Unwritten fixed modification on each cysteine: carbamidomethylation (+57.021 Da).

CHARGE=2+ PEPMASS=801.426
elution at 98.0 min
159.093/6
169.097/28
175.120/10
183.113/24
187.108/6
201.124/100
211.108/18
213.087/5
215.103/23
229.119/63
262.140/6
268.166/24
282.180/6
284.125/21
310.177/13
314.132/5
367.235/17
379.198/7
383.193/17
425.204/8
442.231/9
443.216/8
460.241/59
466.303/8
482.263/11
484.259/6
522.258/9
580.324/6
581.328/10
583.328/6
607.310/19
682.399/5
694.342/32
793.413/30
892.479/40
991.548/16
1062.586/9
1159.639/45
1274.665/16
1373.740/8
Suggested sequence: EVVDPAVVVSFPTDK - very high, 99%
Formula: C73H116N16O24
Calculated mass: 1600.8348 Da
Intensity explained: 87%
Cleavages seen: 11 of 14
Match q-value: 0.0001
Species: Bombyx mori
Neutral mass: 1600.837 Da
Fragment annotation: 201.124 (a2); 229.119 (b2); 460.241 (y4); 1159.639 (y11); 892.479 (y8); 694.342 (y6); 793.413 (y7); 169.097 (int(PA)); 268.166 (int(PAV)); 215.103 (int(VD)); 284.125 (int(DPA)); 607.310 (y5); 211.108 (b2-H2O); 367.235 (int(PAVV)); 383.193 (int(VDPA)); 991.548 (y9); 1274.665 (y12); 310.177 (b3-H2O); 522.258 (b5-H2O); 1062.586 (y10); 442.231 (y4-H2O); 425.204 (b4-H2O); 466.303 (int(PAVVV)); 1373.740 (y13); 443.216 (b4); 187.108 (int(VS)); 580.324 (y11++); 262.140 (y2); 213.087 (int(DP))

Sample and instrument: Taxonomy: Bombyx mori. The proteins underwent trypsin digestion. MS instrument: Orbitrap Exploris 480 | fragmentation: HCD.